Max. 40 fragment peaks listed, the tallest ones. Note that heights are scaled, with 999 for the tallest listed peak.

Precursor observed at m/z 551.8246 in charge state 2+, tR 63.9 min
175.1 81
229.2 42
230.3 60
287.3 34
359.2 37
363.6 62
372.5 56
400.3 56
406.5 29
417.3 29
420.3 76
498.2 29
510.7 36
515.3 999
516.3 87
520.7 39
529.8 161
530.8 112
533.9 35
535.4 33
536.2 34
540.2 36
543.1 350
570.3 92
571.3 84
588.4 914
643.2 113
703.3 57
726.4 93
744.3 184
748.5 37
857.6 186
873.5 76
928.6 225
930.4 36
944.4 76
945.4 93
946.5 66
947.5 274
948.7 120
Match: (+229.16)-GLDQTLAR
Est. probability: 0.99
Bond coverage: 6 of 7 | Protein match: phosphoenolpyruvate carboxykinase (GTP) (PAPYR_1883, A0ABQ8UUK3) | Position in protein: 712-719 | Organism: Paratrimastix pyriformis | Specificity: one end was not made by the enzyme
Peak labels:
175.1 81 y1
229.2 42 y2-NH3
230.3 60 unassigned
287.3 34 b1
359.2 37 y3
363.6 62 unassigned
372.5 56 unassigned
400.3 56 b2
406.5 29 unassigned
417.3 29 unassigned
420.3 76 unassigned
498.2 29 unassigned
510.7 36 unassigned
515.3 999 b3
516.3 87 b3 13C
520.7 39 unassigned
529.8 161 unassigned
530.8 112 unassigned
533.9 35 unassigned
535.4 33 unassigned
536.2 34 unassigned
540.2 36 unassigned
543.1 350 precursor-H2O++
570.3 92 y5-H2O
571.3 84 unassigned
588.4 914 y5
643.2 113 unassigned
703.3 57 y6
726.4 93 b5-H2O
744.3 184 b5
748.5 37 unassigned
857.6 186 b6
873.5 76 unassigned
928.6 225 b7
930.4 36 unassigned
944.4 76 unassigned
945.4 93 unassigned
946.5 66 unassigned
947.5 274 unassigned
948.7 120 unassigned

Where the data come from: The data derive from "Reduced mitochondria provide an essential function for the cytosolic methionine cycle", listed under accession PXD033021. Sample species: Paratrimastix pyriformis. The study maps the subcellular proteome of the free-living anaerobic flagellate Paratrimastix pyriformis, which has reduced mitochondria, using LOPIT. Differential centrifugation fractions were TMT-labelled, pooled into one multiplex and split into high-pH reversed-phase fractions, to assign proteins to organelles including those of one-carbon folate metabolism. Experimental condition: material: cells; tmt channels: differential centrifugation subcellular fractions (LOPIT). enzyme=trypsin. Data were collected with CID fragmentation on Orbitrap Fusion. Fragments were measured at unit resolution, so match them within 0.5 m/z.